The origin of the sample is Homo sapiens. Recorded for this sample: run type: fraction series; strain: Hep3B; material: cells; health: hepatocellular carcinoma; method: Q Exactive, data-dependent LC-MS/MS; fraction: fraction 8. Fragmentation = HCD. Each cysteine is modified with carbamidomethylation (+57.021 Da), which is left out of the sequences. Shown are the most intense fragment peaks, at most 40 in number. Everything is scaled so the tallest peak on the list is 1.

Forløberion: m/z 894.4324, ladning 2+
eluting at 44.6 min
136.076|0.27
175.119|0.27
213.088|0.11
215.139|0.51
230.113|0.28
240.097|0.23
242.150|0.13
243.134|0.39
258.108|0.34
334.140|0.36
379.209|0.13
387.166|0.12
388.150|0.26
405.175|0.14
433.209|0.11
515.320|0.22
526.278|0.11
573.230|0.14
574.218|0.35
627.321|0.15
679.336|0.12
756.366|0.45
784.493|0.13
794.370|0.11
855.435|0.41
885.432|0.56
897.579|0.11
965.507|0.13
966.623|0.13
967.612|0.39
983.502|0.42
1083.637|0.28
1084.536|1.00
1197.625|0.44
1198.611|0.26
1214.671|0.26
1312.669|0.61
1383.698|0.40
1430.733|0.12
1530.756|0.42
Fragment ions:
  175.12 y_1+ +R
  379.21 y_3+ +GF
  526.28 y_4+ +F
  627.32 y_5+ +T
  756.37 y_6+ +E
  855.44 y_7+ +V
  983.50 y_8+ +Q
  1084.54 y_9+ +T
  1197.63 y_10+ +L
  1312.67 y_11+ +D
  1383.70 y_12+ +A
  1530.76 y_13+ +F
  258.11 b_2+ +QE
  405.18 b_3+ +F
  240.10 b_2-H2O+
  387.17 b_3-H2O+
  388.15 b_3-NH3+
  573.23 b_5-H2O+
  574.22 b_5-NH3+
  230.11 a_2+
  885.43 prec-H2O++
  215.14 internal-LT
  334.14 internal-FAD
Peptide matches:
#1 QEFADLTQVETFGFR, probability 0.99
Modified residues: none | Formula: C81H118N20O26 | Matched intensity: 71% | Taxon: Homo sapiens | Measured neutral mass: 1786.850 Da